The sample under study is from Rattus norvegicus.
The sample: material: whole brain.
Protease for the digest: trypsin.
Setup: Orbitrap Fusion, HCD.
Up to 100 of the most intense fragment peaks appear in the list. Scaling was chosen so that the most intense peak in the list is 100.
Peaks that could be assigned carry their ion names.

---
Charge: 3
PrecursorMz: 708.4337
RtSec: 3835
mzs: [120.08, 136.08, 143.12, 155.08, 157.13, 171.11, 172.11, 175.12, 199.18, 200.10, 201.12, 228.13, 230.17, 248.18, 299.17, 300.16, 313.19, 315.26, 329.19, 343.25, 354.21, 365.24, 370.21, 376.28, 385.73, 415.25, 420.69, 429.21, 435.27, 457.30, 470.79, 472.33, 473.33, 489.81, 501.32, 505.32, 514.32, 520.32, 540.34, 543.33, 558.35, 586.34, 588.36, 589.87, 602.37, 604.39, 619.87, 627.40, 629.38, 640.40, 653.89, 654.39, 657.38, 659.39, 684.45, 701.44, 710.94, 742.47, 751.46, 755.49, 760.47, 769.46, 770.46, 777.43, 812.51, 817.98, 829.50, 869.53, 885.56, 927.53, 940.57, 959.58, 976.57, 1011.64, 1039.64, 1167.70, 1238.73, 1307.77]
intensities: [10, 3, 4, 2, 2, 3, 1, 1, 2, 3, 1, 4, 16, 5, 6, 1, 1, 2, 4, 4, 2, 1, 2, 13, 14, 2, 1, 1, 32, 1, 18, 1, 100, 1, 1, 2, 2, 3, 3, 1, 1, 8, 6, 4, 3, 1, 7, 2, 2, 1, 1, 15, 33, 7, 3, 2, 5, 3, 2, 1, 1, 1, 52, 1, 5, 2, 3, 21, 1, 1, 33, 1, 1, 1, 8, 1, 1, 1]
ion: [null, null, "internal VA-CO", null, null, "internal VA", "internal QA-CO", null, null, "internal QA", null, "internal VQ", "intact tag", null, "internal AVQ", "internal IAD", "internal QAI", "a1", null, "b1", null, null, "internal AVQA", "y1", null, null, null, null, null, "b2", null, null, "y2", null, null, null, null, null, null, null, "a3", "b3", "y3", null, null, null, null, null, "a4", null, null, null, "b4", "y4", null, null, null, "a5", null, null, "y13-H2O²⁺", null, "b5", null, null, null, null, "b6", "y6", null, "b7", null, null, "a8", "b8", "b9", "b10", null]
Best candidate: (tmt)-INEAIVAVQAIIADPK(tmt) [0.99]
Calculated mass: 2122.2767 Da; Bonds covered: 14 of 15; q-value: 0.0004; Observed mass: 2122.279 Da